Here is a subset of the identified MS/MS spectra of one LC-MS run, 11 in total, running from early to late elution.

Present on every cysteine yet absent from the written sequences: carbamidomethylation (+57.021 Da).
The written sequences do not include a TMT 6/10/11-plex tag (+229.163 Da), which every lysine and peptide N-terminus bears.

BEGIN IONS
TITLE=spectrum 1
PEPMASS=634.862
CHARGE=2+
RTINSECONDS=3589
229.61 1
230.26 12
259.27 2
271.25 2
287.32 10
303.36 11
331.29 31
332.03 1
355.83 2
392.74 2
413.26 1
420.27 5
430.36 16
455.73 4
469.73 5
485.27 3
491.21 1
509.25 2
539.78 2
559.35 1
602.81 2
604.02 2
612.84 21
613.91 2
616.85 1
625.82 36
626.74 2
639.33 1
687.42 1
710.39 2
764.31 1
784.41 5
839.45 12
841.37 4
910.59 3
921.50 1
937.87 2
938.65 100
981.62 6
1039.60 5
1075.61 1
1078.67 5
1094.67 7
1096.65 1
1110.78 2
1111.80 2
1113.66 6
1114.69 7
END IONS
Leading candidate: TPGPGAQ(deam)AALR (confidence 99%)
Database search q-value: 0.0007
Taxon: Paratrimastix pyriformis
Residues the ladder does not order: P4-A6
What each peak is:
| m/z | ion |
|---|---|
| 430.36 | y4 |
| 784.41 | y8 |
| 392.74 | y8++ |
| 841.37 | y9 +G |
| 938.65 | y10 +P |
| 469.73 | y10++ |
| 331.29 | b1 +T |
| 485.27 | b3 +PG |
| 710.39 | b6 +PGA |
| 839.45 | b7 +Q(deam) |
| 910.59 | b8 +A |
| 981.62 | b9 +A |
| 1094.67 | b10 +L |
| 303.36 | a1 |
| 625.82 | p-H2O++ |

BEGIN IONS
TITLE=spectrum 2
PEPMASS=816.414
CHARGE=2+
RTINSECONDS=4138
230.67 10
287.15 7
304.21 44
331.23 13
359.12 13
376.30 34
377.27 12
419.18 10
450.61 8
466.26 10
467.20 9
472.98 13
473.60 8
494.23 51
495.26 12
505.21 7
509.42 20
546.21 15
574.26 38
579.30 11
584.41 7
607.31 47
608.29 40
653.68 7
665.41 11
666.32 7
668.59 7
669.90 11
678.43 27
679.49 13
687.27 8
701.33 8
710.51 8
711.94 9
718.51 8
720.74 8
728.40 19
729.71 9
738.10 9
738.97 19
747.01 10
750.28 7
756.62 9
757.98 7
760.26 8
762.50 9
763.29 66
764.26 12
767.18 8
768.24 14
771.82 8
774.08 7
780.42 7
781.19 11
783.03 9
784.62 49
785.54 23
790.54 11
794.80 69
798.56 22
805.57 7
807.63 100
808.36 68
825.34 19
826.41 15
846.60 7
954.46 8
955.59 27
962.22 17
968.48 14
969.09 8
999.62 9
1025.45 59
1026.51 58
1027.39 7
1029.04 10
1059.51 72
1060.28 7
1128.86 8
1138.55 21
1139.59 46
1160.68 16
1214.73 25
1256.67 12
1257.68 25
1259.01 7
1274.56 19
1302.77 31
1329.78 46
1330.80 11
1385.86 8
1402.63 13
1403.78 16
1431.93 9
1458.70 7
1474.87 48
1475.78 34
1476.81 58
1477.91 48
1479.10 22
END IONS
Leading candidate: TYIAQ(deam)CCEK (confidence 99%)
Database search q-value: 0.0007
Taxon: Paratrimastix pyriformis
Residues the ladder does not order: none
What each peak is:
| m/z | ion |
|---|---|
| 376.30 | y1 +K |
| 505.21 | y2 +E |
| 665.41 | y3 +C |
| 825.34 | y4 +C |
| 954.46 | y5 +Q(deam) |
| 1025.45 | y6 +A |
| 1138.55 | y7 +I |
| 331.23 | b1 +T |
| 494.23 | b2 +Y |
| 607.31 | b3 +I |
| 678.43 | b4 +A |
| 1256.67 | b8 |
| 466.26 | a2 |
| 579.30 | a3 |
| 807.63 | p-H2O++ |
| 377.27 | y1 M+1 |
| 495.26 | b2 M+1 |
| 679.49 | b4 M+1 |

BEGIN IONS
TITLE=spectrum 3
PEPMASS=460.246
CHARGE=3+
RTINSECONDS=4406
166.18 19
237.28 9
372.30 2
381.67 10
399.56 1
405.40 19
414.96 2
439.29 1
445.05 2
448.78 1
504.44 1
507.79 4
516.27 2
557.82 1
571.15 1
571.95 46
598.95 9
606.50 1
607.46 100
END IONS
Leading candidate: HHPLNWQAF (confidence 99%)
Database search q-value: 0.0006
Taxon: Paratrimastix pyriformis
Residues the ladder does not order: H1-W6
What each peak is:
| m/z | ion |
|---|---|
| 166.18 | y1 +F |
| 237.28 | y2 +A |
| 507.79 | b6++ |
| 571.95 | b7++ +Q |
| 381.67 | b7+++ |
| 607.46 | b8++ +A |
| 405.40 | b8+++ |

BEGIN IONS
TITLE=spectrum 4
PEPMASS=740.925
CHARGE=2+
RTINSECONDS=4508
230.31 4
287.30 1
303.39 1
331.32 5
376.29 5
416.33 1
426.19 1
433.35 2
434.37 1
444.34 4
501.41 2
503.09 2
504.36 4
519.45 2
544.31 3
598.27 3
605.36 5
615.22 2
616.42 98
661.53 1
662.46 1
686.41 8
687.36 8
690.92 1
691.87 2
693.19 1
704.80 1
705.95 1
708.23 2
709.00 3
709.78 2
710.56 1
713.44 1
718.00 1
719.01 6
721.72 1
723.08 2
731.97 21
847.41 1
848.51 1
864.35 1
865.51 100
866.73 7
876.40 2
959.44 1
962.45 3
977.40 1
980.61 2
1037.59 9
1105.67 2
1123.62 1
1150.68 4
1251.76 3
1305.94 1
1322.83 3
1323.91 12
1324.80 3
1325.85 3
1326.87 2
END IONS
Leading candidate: TIGDPYTQK (confidence 99%)
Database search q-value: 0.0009
Taxon: Paratrimastix pyriformis
Residues the ladder does not order: none
What each peak is:
| m/z | ion |
|---|---|
| 376.29 | y1 +K |
| 504.36 | y2 +Q |
| 605.36 | y3 +T |
| 865.51 | y5 +PY |
| 1037.59 | y7 +GD |
| 1150.68 | y8 +I |
| 331.32 | b1 +T |
| 444.34 | b2 +I |
| 501.41 | b3 +G |
| 616.42 | b4 +D |
| 713.44 | b5 +P |
| 876.40 | b6 +Y |
| 1105.67 | b8 +TQ |
| 598.27 | b4-H2O |
| 731.97 | p-H2O++ |

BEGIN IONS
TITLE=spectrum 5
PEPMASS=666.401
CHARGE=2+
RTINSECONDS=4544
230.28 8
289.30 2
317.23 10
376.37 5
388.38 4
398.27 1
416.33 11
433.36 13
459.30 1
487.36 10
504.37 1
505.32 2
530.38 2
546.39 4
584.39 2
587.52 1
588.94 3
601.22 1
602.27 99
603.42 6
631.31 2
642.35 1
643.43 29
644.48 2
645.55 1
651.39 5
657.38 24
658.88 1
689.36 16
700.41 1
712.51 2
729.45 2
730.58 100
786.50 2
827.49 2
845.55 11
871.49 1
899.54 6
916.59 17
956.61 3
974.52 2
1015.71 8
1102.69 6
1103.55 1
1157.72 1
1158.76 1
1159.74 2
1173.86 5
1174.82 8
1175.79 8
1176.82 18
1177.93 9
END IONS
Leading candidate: SVADSPLGK (confidence 99%)
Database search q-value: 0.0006
Taxon: Paratrimastix pyriformis
Residues the ladder does not order: none
What each peak is:
| m/z | ion |
|---|---|
| 376.37 | y1 +K |
| 433.36 | y2 +G |
| 546.39 | y3 +L |
| 643.43 | y4 +P |
| 730.58 | y5 +S |
| 845.55 | y6 +D |
| 916.59 | y7 +A |
| 1015.71 | y8 +V |
| 317.23 | b1 +S |
| 416.33 | b2 +V |
| 487.36 | b3 +A |
| 602.27 | b4 +D |
| 689.36 | b5 +S |
| 786.50 | b6 +P |
| 956.61 | b8 +LG |
| 712.51 | y5-H2O |
| 584.39 | b4-H2O |
| 289.30 | a1 |
| 388.38 | a2 |
| 657.38 | p-H2O++ |
| 603.42 | b4 M+1 |
| 644.48 | y4 M+1 |

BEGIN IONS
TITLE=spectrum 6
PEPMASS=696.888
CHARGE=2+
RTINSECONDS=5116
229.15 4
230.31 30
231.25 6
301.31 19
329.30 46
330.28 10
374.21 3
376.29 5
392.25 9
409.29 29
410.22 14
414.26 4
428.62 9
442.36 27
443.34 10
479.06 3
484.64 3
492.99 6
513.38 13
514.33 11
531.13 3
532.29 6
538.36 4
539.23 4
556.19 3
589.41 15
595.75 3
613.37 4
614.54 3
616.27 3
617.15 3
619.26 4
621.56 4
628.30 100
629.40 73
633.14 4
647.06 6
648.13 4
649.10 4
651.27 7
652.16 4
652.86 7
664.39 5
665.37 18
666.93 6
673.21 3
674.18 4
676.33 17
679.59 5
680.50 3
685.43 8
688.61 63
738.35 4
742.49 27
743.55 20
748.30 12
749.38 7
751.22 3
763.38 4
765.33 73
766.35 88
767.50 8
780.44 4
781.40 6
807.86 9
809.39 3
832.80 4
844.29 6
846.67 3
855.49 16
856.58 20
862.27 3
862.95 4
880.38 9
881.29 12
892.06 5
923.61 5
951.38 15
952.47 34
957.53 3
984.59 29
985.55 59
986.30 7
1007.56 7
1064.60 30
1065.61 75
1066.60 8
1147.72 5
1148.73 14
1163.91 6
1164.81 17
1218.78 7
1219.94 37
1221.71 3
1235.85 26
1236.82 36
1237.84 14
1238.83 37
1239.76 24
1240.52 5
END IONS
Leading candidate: VIADNIQ(deam)YAR (confidence 98%)
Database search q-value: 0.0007
Taxon: Paratrimastix pyriformis
Residues the ladder does not order: none
What each peak is:
| m/z | ion |
|---|---|
| 409.29 | y3 +YAR |
| 538.36 | y4 +Q(deam) |
| 765.33 | y6 +NI |
| 880.38 | y7 +D |
| 951.38 | y8 +A |
| 1064.60 | y9 +I |
| 329.30 | b1 +V |
| 442.36 | b2 +I |
| 513.38 | b3 +A |
| 628.30 | b4 +D |
| 742.49 | b5 +N |
| 855.49 | b6 +I |
| 984.59 | b7 +Q(deam) |
| 1147.72 | b8 +Y |
| 1218.78 | b9 +A |
| 229.15 | y2-NH3 |
| 392.25 | y3-NH3 |
| 301.31 | a1 |
| 443.34 | b2 M+1 |

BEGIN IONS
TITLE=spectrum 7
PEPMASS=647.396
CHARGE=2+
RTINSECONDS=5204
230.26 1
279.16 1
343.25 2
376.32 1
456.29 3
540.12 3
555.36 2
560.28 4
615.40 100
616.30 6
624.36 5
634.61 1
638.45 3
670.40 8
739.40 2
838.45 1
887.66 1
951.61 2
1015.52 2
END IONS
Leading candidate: LLVDM(ox)TK (confidence 90%)
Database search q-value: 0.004
Residues the ladder does not order: M5-T6
What each peak is:
| m/z | ion |
|---|---|
| 376.32 | y1 +K |
| 624.36 | y3 +M(ox)T |
| 739.40 | y4 +D |
| 838.45 | y5 +V |
| 951.61 | y6 +L |
| 343.25 | b1 +L |
| 456.29 | b2 +L |
| 555.36 | b3 +V |
| 670.40 | b4 +D |
| 638.45 | p-H2O++ |

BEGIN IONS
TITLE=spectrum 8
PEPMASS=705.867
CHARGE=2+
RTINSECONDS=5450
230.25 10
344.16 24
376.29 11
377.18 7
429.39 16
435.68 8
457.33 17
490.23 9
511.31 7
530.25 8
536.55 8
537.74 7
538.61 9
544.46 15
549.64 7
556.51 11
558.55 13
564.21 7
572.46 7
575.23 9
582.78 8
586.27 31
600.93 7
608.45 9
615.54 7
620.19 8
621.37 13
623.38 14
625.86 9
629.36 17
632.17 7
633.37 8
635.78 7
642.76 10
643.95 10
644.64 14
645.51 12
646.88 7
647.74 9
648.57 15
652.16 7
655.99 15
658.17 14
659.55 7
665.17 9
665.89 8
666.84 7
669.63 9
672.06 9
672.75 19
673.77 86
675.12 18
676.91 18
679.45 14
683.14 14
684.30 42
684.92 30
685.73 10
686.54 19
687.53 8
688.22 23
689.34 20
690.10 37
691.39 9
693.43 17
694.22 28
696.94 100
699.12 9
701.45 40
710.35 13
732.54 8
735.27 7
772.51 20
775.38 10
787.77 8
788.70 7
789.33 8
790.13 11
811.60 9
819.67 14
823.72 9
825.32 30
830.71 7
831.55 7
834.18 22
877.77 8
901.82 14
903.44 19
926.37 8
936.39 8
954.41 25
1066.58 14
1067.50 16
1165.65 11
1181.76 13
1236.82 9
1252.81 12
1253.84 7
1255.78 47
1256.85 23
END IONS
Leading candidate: NLQ(deam)DAMYVAR (confidence 99%)
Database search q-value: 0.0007
Taxon: Paratrimastix pyriformis
Residues the ladder does not order: A9-R10
What each peak is:
| m/z | ion |
|---|---|
| 710.35 | y6 |
| 825.32 | y7 +D |
| 954.41 | y8 +Q(deam) |
| 1067.50 | y9 +L |
| 344.16 | b1 +N |
| 457.33 | b2 +L |
| 586.27 | b3 +Q(deam) |
| 701.45 | b4 +D |
| 772.51 | b5 +A |
| 903.44 | b6 +M |
| 1066.58 | b7 +Y |
| 1165.65 | b8 +V |
| 490.23 | y4-H2O |
| 936.39 | y8-H2O |
| 684.30 | b4-NH3 |
| 429.39 | a2 |
| 696.94 | p-H2O++ |

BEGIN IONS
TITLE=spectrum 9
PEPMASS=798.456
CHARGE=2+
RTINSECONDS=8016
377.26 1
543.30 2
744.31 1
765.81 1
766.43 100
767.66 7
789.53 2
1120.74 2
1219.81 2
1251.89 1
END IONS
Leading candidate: M(ox)VSFLTEVVGIR (confidence 90%)
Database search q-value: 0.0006
Taxon: Paratrimastix pyriformis
Residues the ladder does not order: S3-R12
What each peak is:
| m/z | ion |
|---|---|
| 1120.74 | y10 |
| 1219.81 | y11 +V |
| 377.26 | b1 +M(ox) |

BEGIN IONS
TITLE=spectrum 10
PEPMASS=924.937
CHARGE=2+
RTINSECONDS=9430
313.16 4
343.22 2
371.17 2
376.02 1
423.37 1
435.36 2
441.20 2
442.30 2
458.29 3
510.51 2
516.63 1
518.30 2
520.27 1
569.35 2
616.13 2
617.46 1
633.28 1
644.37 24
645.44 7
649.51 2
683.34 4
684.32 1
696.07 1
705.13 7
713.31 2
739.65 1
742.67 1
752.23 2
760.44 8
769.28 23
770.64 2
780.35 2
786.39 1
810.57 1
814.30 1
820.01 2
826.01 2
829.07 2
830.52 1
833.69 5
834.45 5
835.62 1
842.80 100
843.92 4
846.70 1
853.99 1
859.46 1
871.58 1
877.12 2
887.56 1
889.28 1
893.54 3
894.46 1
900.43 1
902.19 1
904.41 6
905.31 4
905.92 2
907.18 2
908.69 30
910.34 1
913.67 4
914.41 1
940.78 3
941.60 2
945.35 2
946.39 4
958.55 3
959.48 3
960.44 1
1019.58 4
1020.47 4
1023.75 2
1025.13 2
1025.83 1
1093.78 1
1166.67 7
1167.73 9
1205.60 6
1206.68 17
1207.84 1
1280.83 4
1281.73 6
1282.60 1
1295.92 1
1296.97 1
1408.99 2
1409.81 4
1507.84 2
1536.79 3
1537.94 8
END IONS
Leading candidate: IDGEPYDFNQQFF (confidence 90%)
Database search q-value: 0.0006
Taxon: Paratrimastix pyriformis
Residues the ladder does not order: G3-E4, P5-Y6, N9-Q10
What each peak is:
| m/z | ion |
|---|---|
| 313.16 | y2 +FF |
| 441.20 | y3 +Q |
| 683.34 | y5 +NQ |
| 1205.60 | y9 |
| 343.22 | b1 +I |
| 458.29 | b2 +D |
| 644.37 | b4 +GE |
| 904.41 | b6 +PY |
| 1019.58 | b7 +D |
| 1166.67 | b8 +F |
| 1536.79 | b11 +NQQ |
| 645.44 | b4 M+1 |
| 684.32 | y5 M+1 |
| 905.31 | b6 M+1 |

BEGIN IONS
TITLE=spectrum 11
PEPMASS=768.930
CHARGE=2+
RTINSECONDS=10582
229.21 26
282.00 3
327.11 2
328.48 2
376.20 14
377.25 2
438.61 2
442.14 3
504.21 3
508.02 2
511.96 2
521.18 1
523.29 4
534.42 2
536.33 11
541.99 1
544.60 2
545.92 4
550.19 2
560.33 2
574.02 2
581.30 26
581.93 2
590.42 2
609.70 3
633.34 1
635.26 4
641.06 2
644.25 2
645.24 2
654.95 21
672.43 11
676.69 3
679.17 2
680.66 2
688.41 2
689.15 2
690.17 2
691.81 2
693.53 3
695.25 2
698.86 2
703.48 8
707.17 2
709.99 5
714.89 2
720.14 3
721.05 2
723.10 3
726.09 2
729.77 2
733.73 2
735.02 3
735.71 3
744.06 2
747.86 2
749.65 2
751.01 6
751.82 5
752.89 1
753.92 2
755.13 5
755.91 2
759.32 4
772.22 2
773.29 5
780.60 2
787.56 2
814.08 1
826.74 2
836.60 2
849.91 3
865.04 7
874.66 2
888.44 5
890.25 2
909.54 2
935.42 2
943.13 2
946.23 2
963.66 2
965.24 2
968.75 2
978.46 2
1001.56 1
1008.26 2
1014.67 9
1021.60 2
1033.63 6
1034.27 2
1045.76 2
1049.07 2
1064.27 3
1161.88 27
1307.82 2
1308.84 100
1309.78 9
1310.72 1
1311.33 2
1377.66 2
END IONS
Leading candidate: TDLLTPYGAFPL (confidence 99%)
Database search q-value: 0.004
Taxon: Paratrimastix pyriformis
Residues the ladder does not order: T1-L4, P6-Y7, G8-A9, P11-L12
What each peak is:
| m/z | ion |
|---|---|
| 229.21 | y2 +PL |
| 376.20 | y3 +F |
| 504.21 | y5 +GA |
| 672.43 | b4 |
| 773.29 | b5 +T |
| 1033.63 | b7 +PY |
| 1161.88 | b9 +GA |
| 1308.84 | b10 +F |
| 377.25 | y3 M+1 |
| 1309.78 | b10 M+1 |

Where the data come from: Sampled organism(s): Paratrimastix pyriformis. Experimental condition: material: cells; tmt channels: differential centrifugation subcellular fractions (LOPIT). Enzyme used for proteolysis: trypsin. Instrument: Orbitrap Fusion, CID. MS2 resolution: low (0.5 m/z tolerance).